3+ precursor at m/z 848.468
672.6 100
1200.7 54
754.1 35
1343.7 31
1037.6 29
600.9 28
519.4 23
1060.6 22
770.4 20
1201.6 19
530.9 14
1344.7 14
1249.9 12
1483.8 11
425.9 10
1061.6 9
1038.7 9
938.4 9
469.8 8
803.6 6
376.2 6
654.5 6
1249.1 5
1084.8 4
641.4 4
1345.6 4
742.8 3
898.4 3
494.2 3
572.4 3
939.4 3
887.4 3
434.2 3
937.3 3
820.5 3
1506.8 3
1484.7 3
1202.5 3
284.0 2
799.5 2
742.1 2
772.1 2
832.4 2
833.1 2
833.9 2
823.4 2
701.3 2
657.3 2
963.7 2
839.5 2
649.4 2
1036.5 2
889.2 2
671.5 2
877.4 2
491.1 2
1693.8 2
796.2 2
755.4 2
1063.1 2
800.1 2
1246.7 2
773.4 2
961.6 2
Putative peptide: (tmt)-SPVGAEPAVYPWPLPVYDK(tmt)
ID confidence: 0.99
Alternatives: n/a
Mods: a TMT 6/10/11-plex tag on the N-terminus and a TMT 6/10/11-plex tag on K19; Molecular formula: C117[13C]8H185N23[15N]2O31; Theoretical neutral mass: 2542.3877 Da; Explained intensity: 82%; Bonds covered: 11 of 18; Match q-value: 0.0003; Observed mass: 2542.382 Da
Annotation: 376.2 (y1), 425.9 (y5^2+), 519.4 (b9^2+), 530.9 (y7^2+), 600.9 (b10^2+), 641.4 (b5), 649.4 (b11^2+), 654.5 (y3), 672.6 (y9^2+), 754.1 (y10^2+), 770.4 (b6), 803.6 (y11^2+), 832.4 (y5-H2O), 938.4 (b8), 939.4 (b8 M+1), 963.7 (y6), 1037.6 (b9), 1038.7 (b9 M+1), 1060.6 (y7), 1061.6 (y7 M+1), 1200.7 (b10), 1201.6 (b10 M+1), 1246.7 (y8), 1343.7 (y9), 1344.7 (y9 M+1), 1483.8 (b12), 1484.7 (b12 M+1), 1506.8 (y10), 1693.8 (b14)

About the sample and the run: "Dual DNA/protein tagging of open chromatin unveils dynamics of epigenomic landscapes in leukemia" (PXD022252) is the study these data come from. The biological source of the sample is Homo sapiens. The study introduces iDAPT, a combined transposase/peroxidase method that tags DNA and proteins at accessible chromatin, and uses iDAPT-MS to identify proteins bound to open chromatin. It was applied to human leukemia cell lines, including granulocytic differentiation of acute promyelocytic leukemia cells. Conditions are multiplexed by TMT labelling within each run. The protein sample was treated with trypsin for digestion. The measurements used LTQ Orbitrap as the mass spectrometer and CID for fragmentation. Fragment masses are of low resolution, good to about 0.5 m/z.